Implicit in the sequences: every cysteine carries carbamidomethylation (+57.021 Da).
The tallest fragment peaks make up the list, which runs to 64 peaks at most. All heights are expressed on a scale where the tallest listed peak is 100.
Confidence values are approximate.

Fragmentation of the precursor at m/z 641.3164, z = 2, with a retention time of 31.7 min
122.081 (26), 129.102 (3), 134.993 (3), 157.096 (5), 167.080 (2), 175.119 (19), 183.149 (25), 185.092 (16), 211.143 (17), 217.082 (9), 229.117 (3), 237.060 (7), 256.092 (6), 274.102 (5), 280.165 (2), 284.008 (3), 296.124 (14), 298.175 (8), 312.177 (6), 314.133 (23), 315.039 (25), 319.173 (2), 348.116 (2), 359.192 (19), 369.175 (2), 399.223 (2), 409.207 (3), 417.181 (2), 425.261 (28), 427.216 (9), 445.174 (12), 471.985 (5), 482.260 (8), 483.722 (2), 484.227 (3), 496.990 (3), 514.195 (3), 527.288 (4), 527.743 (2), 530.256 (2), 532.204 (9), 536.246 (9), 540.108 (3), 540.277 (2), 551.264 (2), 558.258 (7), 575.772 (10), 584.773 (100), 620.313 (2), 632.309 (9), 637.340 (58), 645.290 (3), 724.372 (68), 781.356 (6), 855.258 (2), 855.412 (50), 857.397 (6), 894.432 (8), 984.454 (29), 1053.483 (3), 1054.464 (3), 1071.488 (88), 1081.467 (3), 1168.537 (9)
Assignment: LPSEMSPDLHR (prob. 99%)
Mods: none | Chemical formula: C54H88N16O18S | Calculated mass: 1280.6183 Da | Precursor error: -0.1 ppm | Cleavages seen: 9 of 10 | Taxon: Homo sapiens | Neutral mass: 1280.618 Da | Order taken from the database: P7-D8
Matched peaks: y10(2+) (584.773), y9 (1071.488), y6 (724.372), y5 (637.340), y7 (855.412), y8 (984.454), y3 (425.261), a2 (183.149), int. PSE (314.133), y1 (175.119), b2 (211.143), int. PS (185.092), int. PSE-H2O (296.124), int. PSEM (445.174), y10-H2O(2+) (575.772), b4 (427.216), precursor-H2O(2+) (632.309), int. SE (217.082), int. PSEMS (532.204), y10 (1168.537), y9(2+) (536.246), b3 (298.175), b5 (558.258), y2 (312.177), int. PS-CO (157.096), y9-NH3 (1054.464), b4-H2O (409.207), y9-H2O (1053.483), b6 (645.290), int. DL (229.117), int. PS-H2O (167.080), y8-H2O(2+) (483.722), b3-H2O (280.165), y5-NH3 (620.313), a4 (399.223), y5(2+) (319.173)

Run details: The sample originates from Homo sapiens. enzyme=trypsin. Note that fragmentation was by HCD.